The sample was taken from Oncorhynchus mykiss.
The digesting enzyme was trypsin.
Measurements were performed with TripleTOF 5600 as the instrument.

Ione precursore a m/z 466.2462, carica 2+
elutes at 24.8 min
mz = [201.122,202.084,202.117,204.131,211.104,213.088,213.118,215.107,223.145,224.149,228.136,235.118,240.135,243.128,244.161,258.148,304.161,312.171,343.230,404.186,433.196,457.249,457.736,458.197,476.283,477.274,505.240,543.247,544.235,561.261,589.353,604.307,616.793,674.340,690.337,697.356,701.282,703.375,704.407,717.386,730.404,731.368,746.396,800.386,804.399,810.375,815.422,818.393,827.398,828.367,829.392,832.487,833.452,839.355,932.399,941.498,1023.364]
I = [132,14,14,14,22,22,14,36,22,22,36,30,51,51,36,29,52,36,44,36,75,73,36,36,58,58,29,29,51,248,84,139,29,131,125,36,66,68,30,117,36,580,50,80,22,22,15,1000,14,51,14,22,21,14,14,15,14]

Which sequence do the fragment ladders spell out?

A neutral mass of 930.478 Da follows from the precursor at m/z 466.2462 with charge 2+.

The y ladder begins at 19.018 (water plus a proton) and is read from the C-terminus:
y2 304.161: +285.143 = a mass that would fit E + R, or V + W
y3 433.196: +129.035 = E
y4 561.261: +128.065 = Q
y5 674.340: +113.079 = L/I
y6 731.368: +57.028 = G
y7 818.393: +87.025 = S
Gap between the last y ion and the whole peptide (MH+): 113.09 = L/I

Reading the b ions from the N-terminus, with a proton (1.007) as the start:
b2 201.122: +200.115 = a mass that would fit L/I + S, or T + V
b3 258.148: +57.026 = G

Combined: LSGLQE<gap 285.143>. These steps give only the mass of each gap. Mass does not tell L from I, so L stands for either.

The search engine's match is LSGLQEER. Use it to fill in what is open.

ER accounts for the 285.143 gap (calc. 285.144).
The whole peptide comes to 930.477 Da, against 930.478 measured.

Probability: 99%
Assignments:
  201.122 b2
  240.135 b3-H2O
  258.148 b3
  304.161 y2
  433.196 y3
  457.249 p-H2O^2+
  457.736 p-NH3^2+
  543.247 y4-H2O
  544.235 y4-NH3
  561.261 y4
  674.340 y5
  731.368 y6
  800.386 y7-H2O
  818.393 y7